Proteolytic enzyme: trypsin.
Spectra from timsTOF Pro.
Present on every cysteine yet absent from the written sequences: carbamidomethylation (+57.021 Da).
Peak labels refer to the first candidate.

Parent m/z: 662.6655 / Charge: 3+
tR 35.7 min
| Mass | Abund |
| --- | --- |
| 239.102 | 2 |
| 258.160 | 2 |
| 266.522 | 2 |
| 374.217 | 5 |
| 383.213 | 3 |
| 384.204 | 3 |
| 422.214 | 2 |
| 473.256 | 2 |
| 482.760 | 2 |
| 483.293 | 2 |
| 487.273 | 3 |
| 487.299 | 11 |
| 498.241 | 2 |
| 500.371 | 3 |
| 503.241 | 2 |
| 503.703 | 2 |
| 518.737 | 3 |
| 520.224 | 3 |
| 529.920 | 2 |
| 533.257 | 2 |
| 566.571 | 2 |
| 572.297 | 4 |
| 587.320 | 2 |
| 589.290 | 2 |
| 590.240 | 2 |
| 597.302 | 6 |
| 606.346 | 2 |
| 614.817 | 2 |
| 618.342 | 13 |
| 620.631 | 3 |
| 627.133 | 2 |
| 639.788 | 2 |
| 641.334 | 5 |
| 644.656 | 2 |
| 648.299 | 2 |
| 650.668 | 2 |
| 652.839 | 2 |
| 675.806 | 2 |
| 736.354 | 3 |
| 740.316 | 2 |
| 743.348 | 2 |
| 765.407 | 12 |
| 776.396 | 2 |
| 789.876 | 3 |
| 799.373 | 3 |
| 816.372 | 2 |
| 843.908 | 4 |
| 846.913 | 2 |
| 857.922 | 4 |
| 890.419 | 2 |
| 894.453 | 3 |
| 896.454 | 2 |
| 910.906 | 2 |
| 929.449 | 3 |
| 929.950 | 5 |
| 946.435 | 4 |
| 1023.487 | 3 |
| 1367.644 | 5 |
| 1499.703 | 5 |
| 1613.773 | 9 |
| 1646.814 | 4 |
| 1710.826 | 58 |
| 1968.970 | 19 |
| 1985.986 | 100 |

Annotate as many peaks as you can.
b2-H2O+ (258.160), y3+ (374.217), y6++ (383.213), y4+ (487.299), b4-NH3+ (503.241), y5+ (618.342), precursor-CH4SO+++ (641.334), y6+ (765.407), y14-H2O++ (846.913), y7+ (894.453), y15++ (929.449), y15++ iso1 (929.950), y8+ (1023.487), b12+ (1499.703), y13+ (1613.773), y14+ (1710.826), precursor+ (1985.986)

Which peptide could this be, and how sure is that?
KFPM[+15.9949]LSKDEEFMLAQR [99%]

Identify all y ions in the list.
y3, y4, y5, y6, y7, y8, y13, y14 and y15.

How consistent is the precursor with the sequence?
The theoretical m/z is 662.6656, which gives an error of -0.2 ppm.

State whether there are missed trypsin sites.
Missed after K1 and K7; count 2.